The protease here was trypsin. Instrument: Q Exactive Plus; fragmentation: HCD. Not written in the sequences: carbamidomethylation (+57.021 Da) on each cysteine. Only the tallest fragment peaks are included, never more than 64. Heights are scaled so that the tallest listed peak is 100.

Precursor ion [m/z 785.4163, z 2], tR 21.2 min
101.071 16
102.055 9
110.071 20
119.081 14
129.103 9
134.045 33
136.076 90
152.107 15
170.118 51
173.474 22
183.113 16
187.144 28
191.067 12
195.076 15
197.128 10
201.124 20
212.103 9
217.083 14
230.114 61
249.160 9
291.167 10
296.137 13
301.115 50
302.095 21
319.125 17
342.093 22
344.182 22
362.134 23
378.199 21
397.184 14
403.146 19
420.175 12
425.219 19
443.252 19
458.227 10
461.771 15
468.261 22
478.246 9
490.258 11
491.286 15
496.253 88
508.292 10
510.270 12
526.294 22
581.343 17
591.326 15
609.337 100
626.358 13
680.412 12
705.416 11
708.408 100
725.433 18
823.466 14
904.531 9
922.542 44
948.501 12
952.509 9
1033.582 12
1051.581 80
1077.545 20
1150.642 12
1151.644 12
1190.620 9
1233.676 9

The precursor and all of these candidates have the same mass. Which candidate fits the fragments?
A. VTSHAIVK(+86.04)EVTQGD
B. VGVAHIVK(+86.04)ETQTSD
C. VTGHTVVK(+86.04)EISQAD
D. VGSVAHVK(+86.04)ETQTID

Result: A, VTSHAIVK(+86.04)EVTQGD. Per candidate, the matched b and y ions number 15 for A, 1 for B, 5 for C and 2 for D.

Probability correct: 90%
Annotation:
- 134.045: y1
- 191.067: y2
- 319.125: y3
- 420.175: y4
- 201.124: b2
- 425.219: b4
- 496.253: b5
- 609.337: b6
- 708.408: b7
- 922.542: b8
- 461.771: b8^2
- 1051.581: b9
- 526.294: b9^2
- 1150.642: b10
- 626.358: b11^2
- 301.115: y3-H2O
- 302.095: y3-NH3
- 403.146: y4-NH3
- 183.113: b2-H2O
- 478.246: b5-H2O
- 591.326: b6-H2O
- 904.531: b8-H2O
- 1233.676: b11-H2O
- 468.261: a5
- 581.343: a6
- 680.412: a7
- 212.103: int TQ-H2O
- 230.114: int TQ
- 296.137: int SHA
- 344.182: int K(+86.04)E
- 397.184: int TSHA
- 443.252: int VK(+86.04)E
- 458.227: int EVTQ
- 101.071: imm Q
- 102.055: imm E
- 110.071: imm H
- 1151.644: b10 iso1